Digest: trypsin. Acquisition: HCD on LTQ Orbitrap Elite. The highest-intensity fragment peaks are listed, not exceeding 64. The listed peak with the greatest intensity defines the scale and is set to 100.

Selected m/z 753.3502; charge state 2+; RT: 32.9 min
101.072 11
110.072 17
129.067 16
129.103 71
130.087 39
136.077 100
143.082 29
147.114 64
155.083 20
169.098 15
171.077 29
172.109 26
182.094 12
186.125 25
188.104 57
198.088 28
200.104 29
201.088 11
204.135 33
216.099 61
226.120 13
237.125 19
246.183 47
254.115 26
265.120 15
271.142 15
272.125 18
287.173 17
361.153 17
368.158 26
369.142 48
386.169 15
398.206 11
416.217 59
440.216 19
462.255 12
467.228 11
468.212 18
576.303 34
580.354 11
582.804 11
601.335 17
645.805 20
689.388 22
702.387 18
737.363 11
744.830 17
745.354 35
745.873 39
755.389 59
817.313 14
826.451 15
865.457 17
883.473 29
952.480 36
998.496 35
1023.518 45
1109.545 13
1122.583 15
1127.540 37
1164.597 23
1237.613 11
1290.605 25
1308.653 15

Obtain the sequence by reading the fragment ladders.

Neutral precursor mass: 1504.686 Da, from m/z 753.3502 at charge 2+.

y series, C-terminal residue first, counted from water plus a proton (19.018):
y1 147.114: +128.096 = K
y2 246.183: +99.069 = V
y4 462.255: +216.072 = tentatively D + T, or E + S, order unknown
y5 576.303: +114.048 = N
y6 689.388: +113.085 = L/I
y7 826.451: +137.063 = H
y8 883.473: +57.022 = G
y9 998.496: +115.023 = D
y10 1127.540: +129.044 = E
y11 1290.605: +163.065 = Y
Last y ion to MH+: 215.09 = tentatively N + T, or Q + S, order unknown

Reading from the N-terminal end, the b series starts at a proton (1.007):
b2 216.099: +215.092 = tentatively N + T, or Q + S, order unknown
b 817.313: +601.214 = a gap (residues unknown)

Putting the steps together: (215.092 Da)YEDGHLN(216.072 Da)VK. This is not a full sequence. L stands for leucine or isoleucine, which have the same mass.

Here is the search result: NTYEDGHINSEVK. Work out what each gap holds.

The gap of 215.092 is NT, calculated 215.091.
The gap of 216.072 is SE, calculated 216.075.
The whole peptide comes to 1504.679 Da, against 1504.686 measured.

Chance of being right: 0.99
Peak annotations: 110.072 [imm(H)], 129.103 [y1-H2O], 130.087 [y1-NH3], 136.077 [imm(Y)], 147.114 [y1], 188.104 [a2], 198.088 [b2-H2O], 216.099 [b2], 237.125 [int TY-CO], 246.183 [y2], 265.120 [int TY], 361.153 [b3-H2O], 462.255 [y4], 576.303 [y5], 645.805 [y11^2+], 689.388 [y6], 817.313 [b7], 826.451 [y7], 865.457 [y8-H2O], 883.473 [y8], 998.496 [y9], 1127.540 [y10], 1290.605 [y11]